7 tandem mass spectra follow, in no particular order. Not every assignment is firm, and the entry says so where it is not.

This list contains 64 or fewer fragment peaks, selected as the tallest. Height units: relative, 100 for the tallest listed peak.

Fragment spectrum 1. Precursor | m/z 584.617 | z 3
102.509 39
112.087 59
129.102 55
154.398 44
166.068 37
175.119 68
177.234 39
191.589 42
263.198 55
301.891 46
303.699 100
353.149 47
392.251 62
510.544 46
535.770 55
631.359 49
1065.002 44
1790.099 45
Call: unknown

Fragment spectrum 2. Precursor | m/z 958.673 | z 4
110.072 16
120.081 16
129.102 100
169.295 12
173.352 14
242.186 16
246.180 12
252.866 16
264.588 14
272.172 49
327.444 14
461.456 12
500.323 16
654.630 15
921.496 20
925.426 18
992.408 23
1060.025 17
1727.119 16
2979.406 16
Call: unassigned

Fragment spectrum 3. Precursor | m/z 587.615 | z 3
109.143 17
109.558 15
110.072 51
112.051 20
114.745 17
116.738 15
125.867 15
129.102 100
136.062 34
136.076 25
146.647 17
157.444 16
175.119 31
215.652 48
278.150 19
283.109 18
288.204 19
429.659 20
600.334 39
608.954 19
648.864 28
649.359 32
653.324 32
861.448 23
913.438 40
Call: no peptide assigned

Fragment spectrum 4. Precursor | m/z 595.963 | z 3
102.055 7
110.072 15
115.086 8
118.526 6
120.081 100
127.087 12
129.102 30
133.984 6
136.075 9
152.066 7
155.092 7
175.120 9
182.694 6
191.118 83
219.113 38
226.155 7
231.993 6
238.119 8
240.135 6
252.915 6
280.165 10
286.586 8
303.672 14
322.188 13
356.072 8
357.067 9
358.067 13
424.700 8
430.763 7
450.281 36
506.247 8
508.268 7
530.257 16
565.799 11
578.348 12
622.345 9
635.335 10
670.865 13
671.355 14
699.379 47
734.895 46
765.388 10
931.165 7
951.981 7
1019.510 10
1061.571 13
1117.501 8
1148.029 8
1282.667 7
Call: none found

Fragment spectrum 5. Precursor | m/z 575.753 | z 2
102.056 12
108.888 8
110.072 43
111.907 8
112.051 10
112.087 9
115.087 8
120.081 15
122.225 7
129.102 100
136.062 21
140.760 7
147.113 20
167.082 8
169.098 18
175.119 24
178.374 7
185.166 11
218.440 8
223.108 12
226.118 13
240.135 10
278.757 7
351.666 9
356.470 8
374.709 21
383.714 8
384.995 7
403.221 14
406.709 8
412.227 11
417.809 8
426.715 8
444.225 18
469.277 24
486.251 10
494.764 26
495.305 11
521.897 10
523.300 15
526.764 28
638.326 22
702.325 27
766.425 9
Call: not identified

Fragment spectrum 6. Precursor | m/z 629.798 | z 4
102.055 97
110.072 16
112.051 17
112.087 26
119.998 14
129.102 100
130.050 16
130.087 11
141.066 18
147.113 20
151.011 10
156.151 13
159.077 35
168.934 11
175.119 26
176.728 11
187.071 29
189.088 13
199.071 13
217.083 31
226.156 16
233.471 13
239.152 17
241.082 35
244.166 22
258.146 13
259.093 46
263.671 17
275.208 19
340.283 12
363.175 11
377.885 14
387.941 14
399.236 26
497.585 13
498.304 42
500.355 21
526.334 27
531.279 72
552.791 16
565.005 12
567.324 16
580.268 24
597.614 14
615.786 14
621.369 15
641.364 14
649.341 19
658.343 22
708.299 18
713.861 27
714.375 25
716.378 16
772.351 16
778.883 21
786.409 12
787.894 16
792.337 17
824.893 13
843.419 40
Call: not identified

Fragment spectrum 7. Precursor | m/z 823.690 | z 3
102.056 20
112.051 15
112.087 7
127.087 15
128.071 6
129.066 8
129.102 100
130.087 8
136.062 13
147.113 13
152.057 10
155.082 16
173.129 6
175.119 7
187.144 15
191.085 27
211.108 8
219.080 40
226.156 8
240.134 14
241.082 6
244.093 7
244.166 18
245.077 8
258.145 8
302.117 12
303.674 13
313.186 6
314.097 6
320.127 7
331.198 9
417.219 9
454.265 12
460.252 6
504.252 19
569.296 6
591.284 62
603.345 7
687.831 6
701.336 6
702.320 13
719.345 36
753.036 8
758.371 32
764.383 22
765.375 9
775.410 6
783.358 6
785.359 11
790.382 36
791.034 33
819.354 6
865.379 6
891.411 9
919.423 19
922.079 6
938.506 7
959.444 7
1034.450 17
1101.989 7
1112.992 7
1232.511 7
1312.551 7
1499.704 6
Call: no confident match

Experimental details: The biological material was derived from Homo sapiens. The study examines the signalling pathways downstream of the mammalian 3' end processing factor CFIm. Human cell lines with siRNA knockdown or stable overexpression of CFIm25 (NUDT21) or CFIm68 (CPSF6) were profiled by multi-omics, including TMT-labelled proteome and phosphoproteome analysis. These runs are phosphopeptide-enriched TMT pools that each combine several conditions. Tandem mass spectra were obtained on Q Exactive HF.